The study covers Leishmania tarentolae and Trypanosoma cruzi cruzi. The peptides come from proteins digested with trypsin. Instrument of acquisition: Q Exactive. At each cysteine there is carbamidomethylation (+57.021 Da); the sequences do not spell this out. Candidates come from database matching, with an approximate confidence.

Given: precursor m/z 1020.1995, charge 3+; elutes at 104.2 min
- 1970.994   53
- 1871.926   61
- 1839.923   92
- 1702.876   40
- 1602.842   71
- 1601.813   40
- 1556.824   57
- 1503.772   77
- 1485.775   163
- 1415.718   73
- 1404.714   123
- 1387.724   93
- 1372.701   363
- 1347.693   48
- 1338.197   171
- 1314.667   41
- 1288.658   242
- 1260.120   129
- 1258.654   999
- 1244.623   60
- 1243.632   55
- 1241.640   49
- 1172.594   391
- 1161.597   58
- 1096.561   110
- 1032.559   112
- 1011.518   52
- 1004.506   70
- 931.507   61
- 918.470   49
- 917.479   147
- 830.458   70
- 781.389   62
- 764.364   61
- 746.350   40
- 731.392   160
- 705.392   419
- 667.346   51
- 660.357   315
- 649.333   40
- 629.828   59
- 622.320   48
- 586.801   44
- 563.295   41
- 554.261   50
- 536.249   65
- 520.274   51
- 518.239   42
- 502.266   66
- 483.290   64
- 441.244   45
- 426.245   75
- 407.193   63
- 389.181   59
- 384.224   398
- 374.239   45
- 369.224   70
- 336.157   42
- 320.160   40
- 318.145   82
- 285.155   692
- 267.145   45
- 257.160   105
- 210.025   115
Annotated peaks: 257.160 (a_3), 267.145 (b_3-H2O), 285.155 (b_3), 374.239 (y_4), 384.224 (b_4), 483.290 (b_5), 520.274 (y_5-NH3), 586.801 (y_12 2+), 622.320 (y_13 2+), 649.333 (y_14-NH3 2+), 705.392 (y_7), 917.479 (y_9), 1004.506 (y_10), 1096.561 (y_23 2+), 1172.594 (y_12), 1243.632 (y_13), 1288.658 (y_27 2+), 1314.667 (y_14), 1338.197 (y_28 2+), 1387.724 (y_29 2+), 1415.718 (y_15), 1601.813 (y_17), 1702.876 (y_18), 1839.923 (y_19)
Top hit: NAVVVGPETPVGVHTSVTAAPASPDPAYAGVK
Reliability: very high
Other contenders: none
Calculated monoisotopic mass: 3057.5771 Da
Error: -0.1 ppm
Matched intensity: 45%